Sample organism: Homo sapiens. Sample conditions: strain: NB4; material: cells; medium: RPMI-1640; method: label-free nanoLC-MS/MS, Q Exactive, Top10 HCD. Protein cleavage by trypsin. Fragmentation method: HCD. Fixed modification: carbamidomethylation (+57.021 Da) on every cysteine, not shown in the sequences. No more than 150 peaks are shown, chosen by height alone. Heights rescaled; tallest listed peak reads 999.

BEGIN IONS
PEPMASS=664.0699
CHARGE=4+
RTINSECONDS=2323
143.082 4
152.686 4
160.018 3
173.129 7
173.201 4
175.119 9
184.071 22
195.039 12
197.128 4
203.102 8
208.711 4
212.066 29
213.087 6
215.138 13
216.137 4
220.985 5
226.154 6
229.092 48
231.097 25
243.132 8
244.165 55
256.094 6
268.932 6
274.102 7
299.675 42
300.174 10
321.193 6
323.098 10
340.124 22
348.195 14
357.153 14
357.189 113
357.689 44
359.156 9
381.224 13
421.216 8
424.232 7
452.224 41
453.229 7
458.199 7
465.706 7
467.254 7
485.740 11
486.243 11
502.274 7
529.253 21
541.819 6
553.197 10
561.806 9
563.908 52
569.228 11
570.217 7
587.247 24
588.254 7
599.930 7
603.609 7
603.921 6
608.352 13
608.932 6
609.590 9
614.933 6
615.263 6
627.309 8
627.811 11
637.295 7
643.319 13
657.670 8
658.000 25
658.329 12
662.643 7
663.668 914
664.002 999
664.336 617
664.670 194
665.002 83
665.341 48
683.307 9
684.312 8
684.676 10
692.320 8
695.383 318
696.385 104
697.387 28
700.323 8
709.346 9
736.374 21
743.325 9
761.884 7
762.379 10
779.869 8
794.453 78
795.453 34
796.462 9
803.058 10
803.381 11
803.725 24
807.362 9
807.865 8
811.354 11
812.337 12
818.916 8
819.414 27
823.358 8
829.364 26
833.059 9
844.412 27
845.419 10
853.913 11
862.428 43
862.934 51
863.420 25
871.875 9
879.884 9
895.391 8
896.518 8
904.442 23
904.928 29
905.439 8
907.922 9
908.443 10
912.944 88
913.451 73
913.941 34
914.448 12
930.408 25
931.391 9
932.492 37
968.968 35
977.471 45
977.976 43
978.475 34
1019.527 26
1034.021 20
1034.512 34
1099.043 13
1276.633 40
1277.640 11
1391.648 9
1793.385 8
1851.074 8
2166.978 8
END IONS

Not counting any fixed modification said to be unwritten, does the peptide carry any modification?
None to report.

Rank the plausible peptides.
NNQTELETSNNRENNTVSNIHPK
Probability: 99%

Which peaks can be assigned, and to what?
203.102	int. TE-CO
212.066	b2-NH3
213.087	int. TE-H2O
215.138	int. EL-CO
226.154	y2-H2O
229.092	b2
231.097	int. TE
243.132	int. EL
244.165	y2
340.124	b3-NH3
348.195	y6^2
357.153	b3
359.156	int. QTE
381.224	y3
452.224	int. SNIH
453.229	int. SNIH 13C
458.199	b4
569.228	b5-H2O
570.217	b5-NH3
587.247	b5
588.254	b5 13C
608.352	y5
683.307	b6-NH3
692.320	b12-H2O^2
695.383	y6
696.385	y6 13C
697.387	y6 13C2
700.323	b6
761.884	y13^2
762.379	y13^2 13C
794.453	y7
795.453	y7 13C
796.462	y7 13C2
811.354	b7-H2O
812.337	b7-NH3
818.916	y14^2
829.364	b7
853.913	y15-NH3^2
862.428	y15^2
862.934	y15^2 13C
879.884	b15^2
904.442	y16-NH3^2
912.944	y16^2
913.451	y16^2 13C
930.408	b8
968.968	y17-NH3^2
977.471	y17^2
977.976	y17^2 13C
978.475	y17^2 13C2
1034.021	y18^2

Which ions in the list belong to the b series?
b2, b3, b4, b5, b6, b7, b8 and b15.

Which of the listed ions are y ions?
y2, y3, y5, y6, y7, y13, y14, y15, y16, y17 and y18.

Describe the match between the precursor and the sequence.
Expected m/z 664.0695; deviation +0.6 ppm.

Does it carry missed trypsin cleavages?
No cut occurred after R12, so the count is 1.